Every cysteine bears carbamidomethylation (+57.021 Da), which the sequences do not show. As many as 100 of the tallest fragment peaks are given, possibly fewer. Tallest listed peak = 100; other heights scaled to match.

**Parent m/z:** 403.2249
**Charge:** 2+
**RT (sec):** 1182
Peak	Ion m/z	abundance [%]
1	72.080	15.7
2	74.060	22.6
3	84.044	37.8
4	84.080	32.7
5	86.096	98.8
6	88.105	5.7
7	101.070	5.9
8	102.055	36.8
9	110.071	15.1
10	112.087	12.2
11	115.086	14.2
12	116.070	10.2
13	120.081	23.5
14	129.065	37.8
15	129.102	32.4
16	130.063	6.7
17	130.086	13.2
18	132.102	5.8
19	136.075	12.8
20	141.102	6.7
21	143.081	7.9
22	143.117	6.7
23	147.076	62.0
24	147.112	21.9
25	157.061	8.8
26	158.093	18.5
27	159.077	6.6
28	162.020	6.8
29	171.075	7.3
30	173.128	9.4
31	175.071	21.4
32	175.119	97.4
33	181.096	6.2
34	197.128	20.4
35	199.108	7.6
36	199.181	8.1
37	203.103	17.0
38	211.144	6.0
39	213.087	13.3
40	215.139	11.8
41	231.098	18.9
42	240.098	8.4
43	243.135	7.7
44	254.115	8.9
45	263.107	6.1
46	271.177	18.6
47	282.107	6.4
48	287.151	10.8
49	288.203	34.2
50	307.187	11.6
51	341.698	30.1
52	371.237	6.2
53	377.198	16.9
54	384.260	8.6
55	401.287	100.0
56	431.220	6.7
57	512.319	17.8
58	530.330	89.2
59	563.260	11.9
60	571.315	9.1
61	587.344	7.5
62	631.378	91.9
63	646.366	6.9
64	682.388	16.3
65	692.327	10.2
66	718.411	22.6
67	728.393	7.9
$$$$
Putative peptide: TISESLR, probability 45% / TLSESLR, probability 45%
Leucine and isoleucine cannot be told apart here.
Measured neutral mass: 804.435 Da
Assignments (best match): [(175.119, "y1 +R"), (288.203, "y2 +L"), (215.139, "b2 +TI"), (431.220, "b4 +SE"), (158.093, "y1-17"), (271.177, "y2-17"), (287.151, "y5-18^2+"), (197.128, "b2-18"), (74.060, "a1"), (84.044, "imm. E-18"), (86.096, "imm. L/I"), (102.055, "imm. E"), (112.087, "imm. R-17")]

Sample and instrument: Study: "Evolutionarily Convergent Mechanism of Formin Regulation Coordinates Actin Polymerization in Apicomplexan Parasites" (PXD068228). The specimen is from Toxoplasma gondii ME49. Sample details: strain: ME49; extract: in-gel tryptic digest. Proteins were digested with trypsin. These spectra were measured on Orbitrap Eclipse.